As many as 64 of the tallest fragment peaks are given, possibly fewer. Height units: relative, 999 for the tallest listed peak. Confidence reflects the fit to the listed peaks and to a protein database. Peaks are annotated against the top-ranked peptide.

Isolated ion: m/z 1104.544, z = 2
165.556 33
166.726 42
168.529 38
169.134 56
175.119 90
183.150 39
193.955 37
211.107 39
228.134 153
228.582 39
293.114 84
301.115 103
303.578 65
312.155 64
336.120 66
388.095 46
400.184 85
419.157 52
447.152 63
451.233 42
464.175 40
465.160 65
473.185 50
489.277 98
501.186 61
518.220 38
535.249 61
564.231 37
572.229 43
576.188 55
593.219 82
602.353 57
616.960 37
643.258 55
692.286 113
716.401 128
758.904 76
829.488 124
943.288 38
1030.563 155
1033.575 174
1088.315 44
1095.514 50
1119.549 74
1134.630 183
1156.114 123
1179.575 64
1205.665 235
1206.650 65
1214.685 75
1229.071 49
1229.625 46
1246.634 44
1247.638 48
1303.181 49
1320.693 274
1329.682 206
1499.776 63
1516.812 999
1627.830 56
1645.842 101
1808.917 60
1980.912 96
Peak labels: 175.119: y1, 489.277: y4, 602.353: y5, 716.401: y6, 829.488: y7, 1033.575: y9, 1134.630: y10, 1205.665: y11, 1320.693: y12, 1516.812: y14, 758.904: y14++, 1645.842: y15, 1808.917: y16, 228.134: b2, 400.184: b4, 692.286: b6, 1499.776: y14-NH3, 1627.830: y15-H2O, 211.107: b2-NH3, 293.114: int. YE, 301.115: int. QGD, 312.155: int. PVD, 336.120: int. GDY, 464.175: int. QGDY, 465.160: int. GDYE
Peptide candidates: {"VQGDYEPVDATGFININSLR": "99%"}
Molecular formula: C97H150N26O33 | Monoisotopic mass: 2207.0859 Da | Matched intensity: 61% | Measured neutral mass: 2207.073 Da | Order not shown by the fragments: V1-Q2, G3-D4, P7-V8, G12-F13, N17-L19

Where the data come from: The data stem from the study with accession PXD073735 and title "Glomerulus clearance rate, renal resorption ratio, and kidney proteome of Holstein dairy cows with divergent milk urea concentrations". The specimen is from Bos taurus. Experimental condition: strain: German Holstein; material: kidney cortex and medulla; medium: total mixed ration, 15% crude protein. Proteolysis was carried out with trypsin. For these measurements the instrument was Q Exactive HF.